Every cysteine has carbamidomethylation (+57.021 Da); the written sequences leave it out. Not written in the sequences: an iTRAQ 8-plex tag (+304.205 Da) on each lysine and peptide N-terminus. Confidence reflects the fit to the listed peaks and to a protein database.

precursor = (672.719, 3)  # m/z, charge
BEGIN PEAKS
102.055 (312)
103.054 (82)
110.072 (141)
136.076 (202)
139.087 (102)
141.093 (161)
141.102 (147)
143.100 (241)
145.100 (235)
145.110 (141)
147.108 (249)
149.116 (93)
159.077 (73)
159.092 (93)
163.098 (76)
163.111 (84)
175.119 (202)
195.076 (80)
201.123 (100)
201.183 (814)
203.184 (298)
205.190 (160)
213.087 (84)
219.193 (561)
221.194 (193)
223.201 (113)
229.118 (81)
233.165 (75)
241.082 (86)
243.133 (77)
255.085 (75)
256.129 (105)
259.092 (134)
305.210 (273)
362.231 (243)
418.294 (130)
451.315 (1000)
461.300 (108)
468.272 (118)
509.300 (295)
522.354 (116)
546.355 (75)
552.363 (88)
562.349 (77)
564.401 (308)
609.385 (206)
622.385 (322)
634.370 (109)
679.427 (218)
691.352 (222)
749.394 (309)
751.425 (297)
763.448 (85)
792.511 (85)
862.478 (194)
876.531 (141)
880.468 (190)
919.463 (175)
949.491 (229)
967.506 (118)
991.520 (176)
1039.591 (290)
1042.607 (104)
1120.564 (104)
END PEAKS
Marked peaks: Imm-E at 102.055, intact tag at 305.210, b1 at 362.231, y1 at 451.315, b2 at 509.300, y2 at 564.401, b3 at 622.385, y3 at 679.427, b4 at 751.425, y4 at 792.511, b5 at 880.468, b6-H2O at 949.491, b6 at 967.506
Potential peptides:
#1 GFLEESVSALDIK (0.99)
Mods: only the fixed ones; Theoretical neutral mass: 2015.1400 Da; Protein's organism: Homo sapiens; Observed mass: 2015.135 Da; Residues whose order the peaks leave open: V7-A9
Looks chimeric with: TIDDLEETLASAK (3+), giving y2 at 522.354, y3 at 609.385, b3 at 634.370, b4 at 749.394, b5 at 862.478, b6 at 991.520, b7 at 1120.564

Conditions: The sample was prepared from Homo sapiens. Experimental condition: material: uterosacral ligament connective tissue. Cleavage enzyme: trypsin. Spectra from Q Exactive.